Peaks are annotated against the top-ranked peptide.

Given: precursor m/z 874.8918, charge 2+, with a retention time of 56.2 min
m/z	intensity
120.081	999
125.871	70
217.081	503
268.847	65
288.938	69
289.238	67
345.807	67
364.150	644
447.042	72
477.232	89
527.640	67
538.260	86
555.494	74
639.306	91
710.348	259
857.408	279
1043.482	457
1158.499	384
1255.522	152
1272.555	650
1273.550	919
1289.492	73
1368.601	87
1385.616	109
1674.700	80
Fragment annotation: y4+ = 538.260 | y5+ +T = 639.306 | y6+ +A = 710.348 | y7+ +F = 857.408 | y9+ +GE = 1043.482 | y10+ +D = 1158.499 | y11+ +N = 1272.555 | y12+ +I = 1385.616 | b2+ +TD = 217.081 | b3+ +F = 364.150 | b4+ +I = 477.232 | y11-NH3+ = 1255.522 | y12-NH3+ = 1368.601 | imm(F) = 120.081 | y11+ isotope = 1273.550
Best hit: TDFINDGEFATEFSR
Estimated probability: 99%
Alternatives: none close
Mods: none; Theoretical neutral mass: 1747.7689 Da; Explained intensity: 89%; Bonds covered: 9 of 14; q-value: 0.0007; Source protein: Nucleoside triphosphate transferase (CD630_02420, Q18CY2); Protein positions: 138-152; Protein's organism: Clostridioides difficile

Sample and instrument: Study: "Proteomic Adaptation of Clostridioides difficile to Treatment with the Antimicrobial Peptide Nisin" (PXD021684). Organism of origin: Clostridioides difficile 630. Sample conditions: strain: 630Δerm; genotype: wild type; material: cells; medium: brain heart infusion; treatment: none (control, before nisin); time: 0 min; extract: membrane fraction; method: Q Exactive, top10 DDA. The digest was prepared with trypsin. The data were collected using HCD fragmentation.